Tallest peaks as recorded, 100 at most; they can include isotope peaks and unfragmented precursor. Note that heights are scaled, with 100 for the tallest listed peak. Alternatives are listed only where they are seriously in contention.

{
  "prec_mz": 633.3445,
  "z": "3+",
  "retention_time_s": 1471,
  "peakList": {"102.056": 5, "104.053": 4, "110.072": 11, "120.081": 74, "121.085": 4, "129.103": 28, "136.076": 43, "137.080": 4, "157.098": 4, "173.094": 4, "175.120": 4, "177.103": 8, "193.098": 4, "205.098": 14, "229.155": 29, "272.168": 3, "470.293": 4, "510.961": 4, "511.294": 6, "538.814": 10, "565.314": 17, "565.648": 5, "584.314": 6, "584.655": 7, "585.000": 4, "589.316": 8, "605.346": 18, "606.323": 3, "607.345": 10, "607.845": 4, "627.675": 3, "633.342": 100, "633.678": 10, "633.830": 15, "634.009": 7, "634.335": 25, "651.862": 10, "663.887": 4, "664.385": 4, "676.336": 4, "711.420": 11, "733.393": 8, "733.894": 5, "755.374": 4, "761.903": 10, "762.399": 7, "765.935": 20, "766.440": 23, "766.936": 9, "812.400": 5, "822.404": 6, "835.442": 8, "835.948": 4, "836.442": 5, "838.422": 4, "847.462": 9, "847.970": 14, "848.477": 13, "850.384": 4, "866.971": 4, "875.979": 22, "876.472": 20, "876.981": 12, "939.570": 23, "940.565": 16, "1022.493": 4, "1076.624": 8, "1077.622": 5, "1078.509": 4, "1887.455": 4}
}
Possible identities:
1. FGYGFIHHPDRLTKPL: near certain, 99%
Mass error: +6.2 ppm | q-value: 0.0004 | Cleavage: one end was not made by the enzyme | Stretches of unproven order: G4-F5, P9-K14, P15-L16
Peak labels:
ion	m/z
precursor^3	633.34
immonium F	120.08
immonium Y	136.08
y2	229.16
y8	939.57
y13^2+i	766.44
y15^2	875.98
y13^2	765.94
y14^3	565.31
y8+i	940.57
b2	205.10
y14^2+i	847.97
y14^2+2i	848.48
internal PDRLTK	711.42
immonium H	110.07
precursor^3+i	633.68
y9^2	538.81
y10^2	607.35
y14^2	847.46
y13^2+2i	766.94
y9	1076.62
a2	177.10
b14^2	835.44
precursor^3+2i	634.01
b7	822.40
y13^3+i	511.29
y14^3+i	565.65
y9+i	1077.62
b14^2+2i	836.44
b14^2+i	835.95
y13^3	510.96
immonium F+i	121.09
y15-18^2	866.97
y11^2	663.89
immonium Y+i	137.08
y11^2+i	664.39
y8^2	470.29
y10^2+i	607.85
precursor-17^3	627.68

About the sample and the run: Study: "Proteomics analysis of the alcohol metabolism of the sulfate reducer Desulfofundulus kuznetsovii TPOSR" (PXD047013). Species sampled: Desulfofundulus sp. TPOSR. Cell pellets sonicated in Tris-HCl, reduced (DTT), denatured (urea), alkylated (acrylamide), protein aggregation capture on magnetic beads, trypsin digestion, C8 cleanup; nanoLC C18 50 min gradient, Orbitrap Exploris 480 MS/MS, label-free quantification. Enzyme used for proteolysis: trypsin. Fragment spectra were generated by HCD and measured on Orbitrap Exploris 480.